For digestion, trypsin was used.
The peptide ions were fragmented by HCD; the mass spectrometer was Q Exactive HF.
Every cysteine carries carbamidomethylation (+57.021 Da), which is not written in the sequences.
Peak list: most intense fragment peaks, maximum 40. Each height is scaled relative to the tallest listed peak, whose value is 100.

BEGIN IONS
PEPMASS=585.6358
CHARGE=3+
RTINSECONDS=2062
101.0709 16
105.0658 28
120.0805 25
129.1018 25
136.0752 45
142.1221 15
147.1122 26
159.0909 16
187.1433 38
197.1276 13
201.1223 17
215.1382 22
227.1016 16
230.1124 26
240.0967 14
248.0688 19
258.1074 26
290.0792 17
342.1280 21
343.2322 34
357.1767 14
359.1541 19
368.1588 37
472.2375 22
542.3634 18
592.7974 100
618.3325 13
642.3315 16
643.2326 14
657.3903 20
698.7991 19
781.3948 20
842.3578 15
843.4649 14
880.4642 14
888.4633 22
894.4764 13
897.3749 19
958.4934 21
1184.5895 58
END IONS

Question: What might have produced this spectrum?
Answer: LTQEVPEDWDAKPVK (0.99)

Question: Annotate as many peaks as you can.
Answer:
| m/z | ion |
|---|---|
| 101.0709 | Imm-Q |
| 129.1018 | y1-H2O+ |
| 147.1122 | y1+ |
| 159.0909 | Imm-W |
| 187.1433 | a2+ |
| 197.1276 | b2-H2O+ |
| 215.1382 | b2+ |
| 227.1016 | PE internal |
| 230.1124 | TQ internal |
| 240.0967 | QE-H2O internal |
| 258.1074 | QE internal |
| 342.1280 | PED internal |
| 343.2322 | y3+ |
| 357.1767 | QEV internal |
| 359.1541 | TQE internal |
| 472.2375 | b4+ |
| 542.3634 | y5+ |
| 592.7974 | y10++ |
| 642.3315 | y11++ |
| 643.2326 | PEDWD internal |
| 657.3903 | y6+ |
| 843.4649 | y7+ |
| 958.4934 | y8+ |
| 1184.5895 | y10+ |

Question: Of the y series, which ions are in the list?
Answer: y1, y3, y5, y6, y7, y8, y10 and y11.